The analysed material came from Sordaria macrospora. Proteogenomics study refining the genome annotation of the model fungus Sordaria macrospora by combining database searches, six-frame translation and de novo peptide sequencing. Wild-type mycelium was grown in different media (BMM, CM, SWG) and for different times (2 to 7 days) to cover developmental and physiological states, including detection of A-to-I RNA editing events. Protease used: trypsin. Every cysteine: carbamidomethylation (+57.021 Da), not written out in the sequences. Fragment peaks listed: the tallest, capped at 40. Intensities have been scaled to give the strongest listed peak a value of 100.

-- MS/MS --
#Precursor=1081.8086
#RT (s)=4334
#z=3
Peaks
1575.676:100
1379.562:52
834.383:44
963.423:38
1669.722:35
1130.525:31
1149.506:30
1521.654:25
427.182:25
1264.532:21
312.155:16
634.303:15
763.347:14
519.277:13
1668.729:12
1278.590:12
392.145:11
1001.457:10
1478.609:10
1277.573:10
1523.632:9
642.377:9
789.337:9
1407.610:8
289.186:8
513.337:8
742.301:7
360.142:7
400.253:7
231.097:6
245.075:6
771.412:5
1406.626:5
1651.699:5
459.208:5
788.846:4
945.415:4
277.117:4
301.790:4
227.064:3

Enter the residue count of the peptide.
A total of 28 residues.

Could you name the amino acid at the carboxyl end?
K = lysine.

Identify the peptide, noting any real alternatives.
KTAVLEEDDEFEDFPVDDWEAEDTEAAK - 99%

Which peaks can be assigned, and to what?
1575.676 = y14; 1379.562 = y12; 834.383 = y8; 963.423 = y9; 1130.525 = b10; 1149.506 = y10; 1521.654 = b13; 427.182 = int PVDD; 1264.532 = y11; 312.155 = int PVD; 634.303 = y6; 763.347 = y7; 519.277 = y5; 1668.729 = b14; 392.145 = int DEF; 1478.609 = y13; 1277.573 = b11; 642.377 = b6; 289.186 = y3; 513.337 = b5; 742.301 = int PVDDWE; 400.253 = b4; 231.097 = int TE; 245.075 = int ED; 771.412 = b7; 1406.626 = b12; 1651.699 = b14-NH3; 945.415 = y9-H2O; 277.117 = int EF; 227.064 = int ED-H2O

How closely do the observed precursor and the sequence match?
A theoretical m/z of 1081.8052 puts the error at +3.1 ppm.

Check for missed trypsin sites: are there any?
Yes; the enzyme missed 1, after K1.

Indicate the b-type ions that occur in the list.
b4, b5, b6, b7, b10, b11, b12, b13 and b14.